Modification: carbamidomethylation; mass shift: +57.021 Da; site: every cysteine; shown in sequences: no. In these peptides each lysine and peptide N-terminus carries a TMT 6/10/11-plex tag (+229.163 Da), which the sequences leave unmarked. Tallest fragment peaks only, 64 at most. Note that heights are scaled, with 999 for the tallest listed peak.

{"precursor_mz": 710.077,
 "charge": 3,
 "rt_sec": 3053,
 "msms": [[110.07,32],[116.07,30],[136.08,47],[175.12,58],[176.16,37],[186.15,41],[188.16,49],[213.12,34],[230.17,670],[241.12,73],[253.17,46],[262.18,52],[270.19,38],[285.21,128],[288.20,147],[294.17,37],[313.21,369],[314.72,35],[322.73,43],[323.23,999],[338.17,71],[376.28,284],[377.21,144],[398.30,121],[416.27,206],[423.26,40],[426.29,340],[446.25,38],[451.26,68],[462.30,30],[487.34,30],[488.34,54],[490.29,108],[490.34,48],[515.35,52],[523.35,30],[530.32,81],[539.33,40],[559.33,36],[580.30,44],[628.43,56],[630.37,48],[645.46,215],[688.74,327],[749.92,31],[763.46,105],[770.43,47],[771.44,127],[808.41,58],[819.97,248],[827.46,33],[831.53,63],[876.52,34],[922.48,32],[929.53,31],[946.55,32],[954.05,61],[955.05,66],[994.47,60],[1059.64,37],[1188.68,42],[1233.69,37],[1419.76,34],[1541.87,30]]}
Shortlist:
  M[Oxidation]LPPE[Methyl]IELDADLRK	85%
  anything else	15%
Theoretical neutral mass: 2127.2015 Da; Explained intensity: 71%; Protein match: Titin (Ttn, A2ASS6); Protein positions: 23644-23657; Stretches of unproven order: P4-E5, A10-D11, L12-R13
Peak labels: y3++ 323.23 | intact tag 230.17 | b2-CH4SO 426.29 | precursor-CH4SO+++ 688.74 | y1 376.28 | y12++ 819.97 | y3 645.46 | y5++ 416.27 | b1 377.21 | y11++ 771.44 | b2 490.29 | b5-CH4SO 763.46 | y7++ 530.32 | internal PE[Methyl] 241.12 | internal PPE[Methyl] 338.17 | internal LPPE[Methyl] 451.26 | y5 831.53 | y3-NH3 628.43 | y2-NH3 515.35 | internal PPE[Methyl]IE 580.30 | y8 1188.68 | internal LR 270.19 | y7 1059.64 | b9-CH4SO 1233.69 | y3-NH3++ 314.72 | internal PE[Methyl]-CO 213.12 | b11-CH4SO 1419.76 | b5 827.46 | y6 946.55 | y6-NH3 929.53 | b3-CH4SO 523.35 | y11 1541.87 | a2 462.30

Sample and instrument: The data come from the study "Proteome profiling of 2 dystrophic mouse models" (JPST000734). The material is from Mus musculus. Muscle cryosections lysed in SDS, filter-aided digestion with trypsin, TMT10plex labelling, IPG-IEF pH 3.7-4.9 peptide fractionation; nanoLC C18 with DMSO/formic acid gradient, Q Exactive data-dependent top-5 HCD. Recorded for this sample: strain: C57BL/6 background; material: tibialis anterior muscle; health: mixed: healthy and Duchenne muscular dystrophy models; time: 80 weeks of age; multiplexed genotypes: wild type, mdx, mdx52 (3 mice each); fraction: IEF fraction 59. The digestion used trypsin. Which instrument and fragmentation? Q Exactive and HCD.